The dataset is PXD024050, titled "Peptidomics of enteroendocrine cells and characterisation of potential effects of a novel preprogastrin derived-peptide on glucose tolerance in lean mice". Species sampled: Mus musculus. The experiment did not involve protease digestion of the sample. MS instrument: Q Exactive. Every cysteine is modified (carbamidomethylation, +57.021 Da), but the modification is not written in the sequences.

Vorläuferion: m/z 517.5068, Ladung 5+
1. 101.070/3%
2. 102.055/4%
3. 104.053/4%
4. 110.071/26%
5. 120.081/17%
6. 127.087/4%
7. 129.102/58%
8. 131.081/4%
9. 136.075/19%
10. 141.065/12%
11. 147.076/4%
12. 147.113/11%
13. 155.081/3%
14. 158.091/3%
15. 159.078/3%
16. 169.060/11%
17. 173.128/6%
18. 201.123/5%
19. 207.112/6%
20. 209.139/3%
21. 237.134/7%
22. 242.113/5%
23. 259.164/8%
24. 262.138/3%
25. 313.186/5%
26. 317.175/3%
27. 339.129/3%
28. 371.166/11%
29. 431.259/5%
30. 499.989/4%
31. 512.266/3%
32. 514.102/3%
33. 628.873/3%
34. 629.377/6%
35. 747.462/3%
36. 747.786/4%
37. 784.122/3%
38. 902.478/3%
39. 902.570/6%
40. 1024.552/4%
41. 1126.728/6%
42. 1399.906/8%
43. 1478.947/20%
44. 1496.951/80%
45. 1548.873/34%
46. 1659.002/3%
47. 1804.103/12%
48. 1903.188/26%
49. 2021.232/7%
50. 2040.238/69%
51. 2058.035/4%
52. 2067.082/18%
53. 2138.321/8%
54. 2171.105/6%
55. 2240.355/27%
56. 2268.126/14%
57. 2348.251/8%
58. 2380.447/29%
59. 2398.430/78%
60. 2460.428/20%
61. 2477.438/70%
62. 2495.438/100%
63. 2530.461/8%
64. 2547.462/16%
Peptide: ANGTTVHVGIHPSKVVITRLKLDK
Confidence: 0.90
PTMs: none; Theoretical neutral mass: 2582.5020 Da; Bond coverage: 9 of 23; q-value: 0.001; Residues the ladder does not order: A1-N2, G3-T4, T5-V6, G9-H11, S13-L22
Marked peaks:
1. 101.070/3% = n/a
2. 102.055/4% = n/a
3. 104.053/4% = n/a
4. 110.071/26% = immonium H
5. 120.081/17% = n/a
6. 127.087/4% = n/a
7. 129.102/58% = y(1)-H2O
8. 131.081/4% = int GT-CO
9. 136.075/19% = n/a
10. 141.065/12% = int GT-H2O
11. 147.076/4% = n/a
12. 147.113/11% = y(1)
13. 155.081/3% = n/a
14. 158.091/3% = a(2)
15. 159.078/3% = int GT
16. 169.060/11% = b(2)-NH3
17. 173.128/6% = int TV-CO
18. 201.123/5% = int TV
19. 207.112/6% = n/a
20. 209.139/3% = int VH-CO
21. 237.134/7% = int VH
22. 242.113/5% = n/a
23. 259.164/8% = n/a
24. 262.138/3% = y(2)
25. 313.186/5% = int PSK
26. 317.175/3% = n/a
27. 339.129/3% = n/a
28. 371.166/11% = n/a
29. 431.259/5% = n/a
30. 499.989/4% = n/a
31. 512.266/3% = n/a
32. 514.102/3% = p-NH3^5
33. 628.873/3% = n/a
34. 629.377/6% = n/a
35. 747.462/3% = y(20)+++
36. 747.786/4% = n/a
37. 784.122/3% = n/a
38. 902.478/3% = n/a
39. 902.570/6% = y(16)++
40. 1024.552/4% = n/a
41. 1126.728/6% = n/a
42. 1399.906/8% = y(12)
43. 1478.947/20% = y(13)-H2O
44. 1496.951/80% = y(13)
45. 1548.873/34% = n/a
46. 1659.002/3% = n/a
47. 1804.103/12% = y(16)
48. 1903.188/26% = y(17)
49. 2021.232/7% = n/a
50. 2040.238/69% = y(18)
51. 2058.035/4% = n/a
52. 2067.082/18% = n/a
53. 2138.321/8% = n/a
54. 2171.105/6% = n/a
55. 2240.355/27% = y(20)
56. 2268.126/14% = n/a
57. 2348.251/8% = n/a
58. 2380.447/29% = y(22)-H2O
59. 2398.430/78% = y(22)
60. 2460.428/20% = n/a
61. 2477.438/70% = n/a
62. 2495.438/100% = y(23)-NH3
63. 2530.461/8% = n/a
64. 2547.462/16% = n/a